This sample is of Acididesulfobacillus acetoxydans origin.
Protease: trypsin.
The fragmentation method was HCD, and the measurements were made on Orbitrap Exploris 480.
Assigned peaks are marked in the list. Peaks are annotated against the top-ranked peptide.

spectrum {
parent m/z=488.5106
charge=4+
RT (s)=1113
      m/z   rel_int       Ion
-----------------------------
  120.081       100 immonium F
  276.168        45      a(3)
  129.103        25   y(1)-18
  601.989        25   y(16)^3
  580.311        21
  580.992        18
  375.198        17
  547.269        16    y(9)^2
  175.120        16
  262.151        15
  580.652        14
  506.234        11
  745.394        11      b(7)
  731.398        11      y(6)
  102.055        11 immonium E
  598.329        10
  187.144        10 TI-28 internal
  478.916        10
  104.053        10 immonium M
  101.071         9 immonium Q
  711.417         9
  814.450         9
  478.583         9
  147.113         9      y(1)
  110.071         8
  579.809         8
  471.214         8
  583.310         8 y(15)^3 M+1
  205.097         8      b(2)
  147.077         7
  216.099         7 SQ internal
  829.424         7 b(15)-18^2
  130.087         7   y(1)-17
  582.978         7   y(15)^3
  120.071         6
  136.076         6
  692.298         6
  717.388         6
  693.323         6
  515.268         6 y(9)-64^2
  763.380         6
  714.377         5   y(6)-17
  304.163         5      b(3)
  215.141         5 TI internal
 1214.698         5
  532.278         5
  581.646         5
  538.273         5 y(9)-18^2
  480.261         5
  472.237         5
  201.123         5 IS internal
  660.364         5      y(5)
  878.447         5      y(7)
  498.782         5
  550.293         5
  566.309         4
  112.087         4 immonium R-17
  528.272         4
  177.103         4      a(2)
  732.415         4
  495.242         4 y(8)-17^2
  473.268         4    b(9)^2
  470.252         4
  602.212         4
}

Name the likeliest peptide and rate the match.
FGVRPSTISQM[+15.9949]ADRLEK
ID confidence: 99%
Next best: none found